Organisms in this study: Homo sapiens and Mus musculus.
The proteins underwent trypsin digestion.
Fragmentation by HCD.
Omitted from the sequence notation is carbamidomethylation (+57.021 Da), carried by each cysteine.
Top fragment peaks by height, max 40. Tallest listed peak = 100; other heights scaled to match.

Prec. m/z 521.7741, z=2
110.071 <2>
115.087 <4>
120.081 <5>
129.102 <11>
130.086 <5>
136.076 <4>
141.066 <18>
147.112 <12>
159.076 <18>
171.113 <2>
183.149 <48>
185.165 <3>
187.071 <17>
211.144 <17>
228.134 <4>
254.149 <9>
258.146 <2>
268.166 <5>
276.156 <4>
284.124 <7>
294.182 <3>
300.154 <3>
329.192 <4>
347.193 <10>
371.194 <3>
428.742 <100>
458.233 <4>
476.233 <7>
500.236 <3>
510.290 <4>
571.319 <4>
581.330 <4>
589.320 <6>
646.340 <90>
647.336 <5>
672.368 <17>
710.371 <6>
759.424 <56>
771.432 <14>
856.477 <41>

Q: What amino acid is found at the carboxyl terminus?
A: K (lysine).

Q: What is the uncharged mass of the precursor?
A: The m/z less the proton mass (1.00728), all multiplied by 2, is 1041.534 Da.

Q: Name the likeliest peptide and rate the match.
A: ADPLGLEAEK (0.99)

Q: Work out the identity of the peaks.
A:
147.112	y1
276.156	y2
347.193	y3
476.233	y4
589.320	y5
646.340	y6
759.424	y7
856.477	y8
428.742	y8++
187.071	b2
284.124	b3
129.102	y1-H2O
130.086	y1-NH3
258.146	y2-H2O
159.076	a2
171.113	LG internal
183.149	PL-CO internal
211.144	PL internal
268.166	PLG internal
300.154	GLE internal
371.194	GLEA internal
510.290	PLGLE internal
581.330	PLGLEA internal
Apparently also in the isolation window: GTIVTIEGPR, 2+, precursor 521.80. Ions: y3 329.192, y4 458.233, y5 571.319, y6 672.368, y7 771.432